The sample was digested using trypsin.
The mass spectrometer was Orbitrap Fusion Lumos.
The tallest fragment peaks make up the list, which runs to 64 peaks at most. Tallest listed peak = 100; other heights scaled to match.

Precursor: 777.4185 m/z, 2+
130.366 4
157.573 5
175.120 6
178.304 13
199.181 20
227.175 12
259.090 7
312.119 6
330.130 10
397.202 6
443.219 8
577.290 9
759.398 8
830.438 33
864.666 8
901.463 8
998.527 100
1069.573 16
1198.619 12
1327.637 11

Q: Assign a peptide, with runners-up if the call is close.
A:
1. IIEEAPAPGVSSEVR 99%

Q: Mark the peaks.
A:
ion	m/z
y1	175.12
a2	199.18
b2	227.18
internal-EE	259.09
internal-EEA-H2O	312.12
internal-EEA	330.13
y5	577.29
y8	830.44
y9	901.46
y10	998.53
y11	1069.57
y12	1198.62
y13	1327.64

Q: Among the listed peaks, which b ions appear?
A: b2.

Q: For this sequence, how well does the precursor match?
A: Error in ppm: +8.2 (calculated m/z 777.4121).

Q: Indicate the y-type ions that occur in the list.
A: y1, y5, y8, y9, y10, y11, y12 and y13.